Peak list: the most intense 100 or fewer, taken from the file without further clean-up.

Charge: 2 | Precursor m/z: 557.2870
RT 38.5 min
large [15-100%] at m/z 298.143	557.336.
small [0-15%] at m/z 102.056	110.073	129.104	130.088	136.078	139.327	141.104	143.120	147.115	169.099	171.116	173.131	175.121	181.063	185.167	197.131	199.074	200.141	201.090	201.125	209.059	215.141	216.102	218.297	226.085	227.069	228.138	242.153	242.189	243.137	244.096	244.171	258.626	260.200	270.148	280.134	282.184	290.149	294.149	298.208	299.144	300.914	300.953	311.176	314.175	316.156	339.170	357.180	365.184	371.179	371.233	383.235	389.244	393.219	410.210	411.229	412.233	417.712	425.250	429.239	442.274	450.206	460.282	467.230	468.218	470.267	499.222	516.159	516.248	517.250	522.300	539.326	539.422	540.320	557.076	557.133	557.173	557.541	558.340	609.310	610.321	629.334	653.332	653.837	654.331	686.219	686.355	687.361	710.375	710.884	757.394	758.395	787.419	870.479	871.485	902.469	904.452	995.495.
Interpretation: ENLAGLPEDR
How sure: 99%
Monoisotopic mass: 1112.5462 Da
Mass error: +11.9 ppm
Backbone bonds with an ion: 7 of 9
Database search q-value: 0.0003
Neutral mass: 1112.559 Da
Stretches of unproven order: E1-N2, P7-E8
Matched peaks: {"102.056": "a1", "175.121": "y1", "216.102": "a2", "226.085": "b2-H2O", "227.069": "b2-NH3", "244.096": "b2", "290.149": "y2", "339.170": "b3-H2O", "357.180": "b3", "410.210": "b4-H2O", "467.230": "b5-H2O", "468.218": "b5-NH3", "499.222": "y4-NH3", "516.248": "y4", "517.250": "y4 isotope", "629.334": "y5", "686.355": "y6", "687.361": "y6 isotope", "757.394": "y7", "758.395": "y7 isotope", "870.479": "y8", "871.485": "y8 isotope"}

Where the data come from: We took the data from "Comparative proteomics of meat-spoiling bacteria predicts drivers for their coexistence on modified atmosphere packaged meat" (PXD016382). Sample details: material: bacterial cells; medium: meat simulation medium; time: exponential growth phase. Protease: trypsin. The instrument was Q Exactive HF-X, and the fragmentation method was HCD.